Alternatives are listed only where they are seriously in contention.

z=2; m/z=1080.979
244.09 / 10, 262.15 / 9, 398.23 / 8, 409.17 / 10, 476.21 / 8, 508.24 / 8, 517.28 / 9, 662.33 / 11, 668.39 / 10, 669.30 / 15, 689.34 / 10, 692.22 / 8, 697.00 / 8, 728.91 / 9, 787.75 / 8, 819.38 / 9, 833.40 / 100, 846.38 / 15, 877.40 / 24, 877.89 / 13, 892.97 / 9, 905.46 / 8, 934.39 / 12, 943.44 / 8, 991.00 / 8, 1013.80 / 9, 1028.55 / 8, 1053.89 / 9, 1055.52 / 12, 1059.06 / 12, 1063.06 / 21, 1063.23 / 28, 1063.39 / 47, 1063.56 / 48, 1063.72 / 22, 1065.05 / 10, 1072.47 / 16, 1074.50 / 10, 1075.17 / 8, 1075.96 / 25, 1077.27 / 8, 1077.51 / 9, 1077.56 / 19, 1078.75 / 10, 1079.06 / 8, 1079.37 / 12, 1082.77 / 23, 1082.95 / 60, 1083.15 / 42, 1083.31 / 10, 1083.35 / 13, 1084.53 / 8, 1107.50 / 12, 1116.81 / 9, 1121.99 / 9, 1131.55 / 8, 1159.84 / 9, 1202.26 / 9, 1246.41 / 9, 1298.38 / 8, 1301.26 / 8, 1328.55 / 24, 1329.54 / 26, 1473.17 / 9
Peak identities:
ion	m/z
y7	833.40
b13 M+1	1329.54
b13	1328.55
p-NH3++	1072.47
y3	409.17
y4	508.24
Sequence: APLATGEDDDDEVPDLVENF
Estimated confidence: weak

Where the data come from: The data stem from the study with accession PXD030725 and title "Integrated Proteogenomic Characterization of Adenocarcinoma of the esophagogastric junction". Taxonomy: Homo sapiens. Recorded for this sample: material: esophagogastric junction tissue. Protease used: trypsin. Mass spectrometer: autoflex.